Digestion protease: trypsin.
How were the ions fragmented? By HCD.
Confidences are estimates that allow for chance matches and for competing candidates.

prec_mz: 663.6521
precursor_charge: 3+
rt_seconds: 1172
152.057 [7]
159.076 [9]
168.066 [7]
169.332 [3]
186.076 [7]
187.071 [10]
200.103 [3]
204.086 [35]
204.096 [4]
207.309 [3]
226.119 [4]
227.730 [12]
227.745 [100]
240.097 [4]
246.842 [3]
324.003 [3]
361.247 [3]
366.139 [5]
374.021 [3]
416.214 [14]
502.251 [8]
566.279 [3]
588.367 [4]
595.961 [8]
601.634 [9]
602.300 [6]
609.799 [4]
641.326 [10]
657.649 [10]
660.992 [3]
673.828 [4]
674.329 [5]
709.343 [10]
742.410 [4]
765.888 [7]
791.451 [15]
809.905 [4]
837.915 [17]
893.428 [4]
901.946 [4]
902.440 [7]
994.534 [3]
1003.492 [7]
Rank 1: GEQGSLAQSQPQHPQPGDK
Confidence: 0.99
Lower-ranked matches: -
PTMs: none | Chemical formula: C82H129N27O31 | Monoisotopic mass: 1987.9348 Da | Precursor error: -0.2 ppm | Order taken from the database: G1-E2, G4-S5, P11-H13, P14-Q15, P16-K19
Fragment annotation: 159.076: a2+ | 187.071: b2+ | 416.214: y4+ | 502.251: y9++ | 566.279: y10++ | 601.634: y17+++ | 609.799: y11++ | 641.326: y6+ | 657.649: parent-H2O+++ | 673.828: y12++ | 674.329: y12++ M+1 | 709.343: y13++ | 765.888: y14++ | 837.915: y16++ | 893.428: y17-NH3++ | 901.946: y17++ | 902.440: y17++ M+1 | 1003.492: y9+